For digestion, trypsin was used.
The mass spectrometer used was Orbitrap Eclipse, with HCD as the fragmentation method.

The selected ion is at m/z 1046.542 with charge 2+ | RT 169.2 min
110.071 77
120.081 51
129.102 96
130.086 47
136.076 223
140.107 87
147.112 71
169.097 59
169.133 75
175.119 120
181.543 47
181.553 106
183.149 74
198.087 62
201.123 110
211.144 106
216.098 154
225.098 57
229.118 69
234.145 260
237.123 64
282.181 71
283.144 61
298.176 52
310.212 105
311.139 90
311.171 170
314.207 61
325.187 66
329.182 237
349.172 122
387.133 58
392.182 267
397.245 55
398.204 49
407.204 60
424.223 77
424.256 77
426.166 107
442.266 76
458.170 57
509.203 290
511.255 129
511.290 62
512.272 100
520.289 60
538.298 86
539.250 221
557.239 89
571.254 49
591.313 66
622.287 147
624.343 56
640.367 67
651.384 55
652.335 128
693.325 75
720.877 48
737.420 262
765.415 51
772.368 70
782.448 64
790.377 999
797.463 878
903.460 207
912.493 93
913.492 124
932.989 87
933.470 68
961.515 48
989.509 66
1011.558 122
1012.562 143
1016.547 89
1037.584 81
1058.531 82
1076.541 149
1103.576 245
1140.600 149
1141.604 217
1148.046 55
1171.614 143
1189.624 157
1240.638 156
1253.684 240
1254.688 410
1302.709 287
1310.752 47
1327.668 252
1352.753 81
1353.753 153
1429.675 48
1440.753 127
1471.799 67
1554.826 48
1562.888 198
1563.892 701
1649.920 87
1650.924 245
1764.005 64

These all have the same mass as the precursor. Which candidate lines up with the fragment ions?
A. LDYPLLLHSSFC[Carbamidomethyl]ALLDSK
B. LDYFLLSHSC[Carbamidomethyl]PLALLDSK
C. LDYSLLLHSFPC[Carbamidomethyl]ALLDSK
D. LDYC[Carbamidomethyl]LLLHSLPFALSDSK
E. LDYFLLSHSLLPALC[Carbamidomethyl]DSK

E, namely LDYFLLSHSLLPALC[Carbamidomethyl]DSK. b and y ions matched to peaks: 5 for A, 16 for B, 7 for C, 5 for D and 23 for E.

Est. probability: 0.99
Assignments:
imm(H) 110.071
imm(F) 120.081
y(1)-H2O+ 129.102
y(1)-NH3+ 130.086
imm(Y) 136.076
y(1)+ 147.112
a(2)+ 201.123
b(2)+ 229.118
y(2)+ 234.145
int(LPA) 282.181
int(LLS) 314.207
y(3)+ 349.172
b(3)+ 392.182
int(YFL) 424.223
int(DYF) 426.166
y(4)+ 509.203
a(4)+ 511.255
b(4)+ 539.250
int(PALC[Carbamidomethyl]D) 557.239
y(5)+ 622.287
a(5)+ 624.343
b(5)+ 652.335
y(6)+ 693.325
y(13)++ 720.877
a(6)+ 737.420
b(6)+ 765.415
y(7)-H2O+ 772.368
y(7)+ 790.377
y(8)+ 903.460
a(8)+ 961.515
b(8)+ 989.509
y(9)+ 1016.547
b(9)-H2O+ 1058.531
b(9)+ 1076.541
y(10)+ 1103.576
b(10)-H2O+ 1171.614
b(10)+ 1189.624
y(11)+ 1240.638
b(11)+ 1302.709
y(12)+ 1327.668
y(13)+ 1440.753